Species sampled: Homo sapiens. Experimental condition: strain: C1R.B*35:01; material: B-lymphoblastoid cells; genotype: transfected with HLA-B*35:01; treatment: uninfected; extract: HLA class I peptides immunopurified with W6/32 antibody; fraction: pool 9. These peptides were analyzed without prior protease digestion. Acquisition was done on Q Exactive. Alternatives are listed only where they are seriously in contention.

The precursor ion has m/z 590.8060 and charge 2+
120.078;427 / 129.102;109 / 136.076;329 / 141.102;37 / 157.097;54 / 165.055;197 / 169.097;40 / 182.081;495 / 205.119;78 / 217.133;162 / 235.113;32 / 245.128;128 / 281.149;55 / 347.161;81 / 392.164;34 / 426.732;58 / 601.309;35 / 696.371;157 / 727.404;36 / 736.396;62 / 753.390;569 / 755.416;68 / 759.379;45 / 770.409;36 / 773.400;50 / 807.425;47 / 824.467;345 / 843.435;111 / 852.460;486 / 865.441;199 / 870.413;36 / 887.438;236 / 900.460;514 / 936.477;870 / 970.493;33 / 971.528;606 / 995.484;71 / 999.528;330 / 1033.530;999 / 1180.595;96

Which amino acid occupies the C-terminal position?
Tyrosine, i.e. Y.

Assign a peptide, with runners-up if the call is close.
FPAERLEGVY - firm, 99%

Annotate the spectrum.
  129.102 internal GV-CO
  136.076 imm Y
  141.102 internal PA-CO
  157.097 internal GV
  169.097 internal PA
  182.081 y1
  217.133 a2
  245.128 b2
  281.149 y2
  601.309 b5
  696.371 internal PAERLE
  736.396 y6
  843.435 b7
  865.441 y7
  900.460 b8
  936.477 y8
  971.528 a9
  999.528 b9
  1033.530 y9
  1180.595 p

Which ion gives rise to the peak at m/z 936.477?
The ion observed at m/z 936.477 is y8. It represents the last 8 residues (AERLEGVY), charge 1+.

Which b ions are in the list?
b2, b5, b7, b8 and b9.

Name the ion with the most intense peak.
m/z 1033.530 is identified as y9, representing the last 9 residues (PAERLEGVY), charge 1+.